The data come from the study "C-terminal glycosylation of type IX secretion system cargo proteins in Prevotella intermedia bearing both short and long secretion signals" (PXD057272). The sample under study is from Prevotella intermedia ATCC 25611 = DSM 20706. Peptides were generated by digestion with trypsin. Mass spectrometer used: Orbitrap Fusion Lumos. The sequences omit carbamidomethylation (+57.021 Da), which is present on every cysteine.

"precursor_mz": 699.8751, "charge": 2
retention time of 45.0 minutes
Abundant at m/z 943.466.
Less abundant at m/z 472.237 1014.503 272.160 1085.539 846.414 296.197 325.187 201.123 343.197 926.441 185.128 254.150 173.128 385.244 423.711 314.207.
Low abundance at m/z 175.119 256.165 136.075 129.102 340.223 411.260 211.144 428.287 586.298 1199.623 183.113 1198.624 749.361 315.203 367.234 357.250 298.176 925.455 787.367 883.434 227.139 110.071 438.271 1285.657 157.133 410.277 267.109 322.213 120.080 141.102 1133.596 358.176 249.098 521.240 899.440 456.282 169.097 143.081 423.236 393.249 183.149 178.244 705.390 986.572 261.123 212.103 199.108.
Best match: LSLAAPPYYTFR (99%)
Monoisotopic mass: 1397.7343 Da; Intensity explained: 85%; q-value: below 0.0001
Assignments:
y1: 175.12
y3: 423.24
y4: 586.30
y5: 749.36
y6: 846.41
y6++: 423.71
y7: 943.47
y7++: 472.24
y8: 1014.50
y9: 1085.54
y10: 1198.62
y11: 1285.66
b2: 201.12
b3: 314.21
b4: 385.24
b5: 456.28
y7-H2O: 925.46
y7-NH3: 926.44
b2-H2O: 183.11
b3-H2O: 296.20
b4-H2O: 367.23
b5-H2O: 438.27
a2: 173.13
a4: 357.25
a5: 428.29
int(AP-CO): 141.10
int(AA): 143.08
int(LA-CO): 157.13
int(AP): 169.10
int(LA): 185.13
int(SLA-H2O): 254.15
int(LAA): 256.17
int(PY): 261.12
int(SLA): 272.16
int(SLAA): 343.20
int(PPY): 358.18
int(PPYY): 521.24
imm F: 120.08
imm Y: 136.08
y10 M+1: 1199.62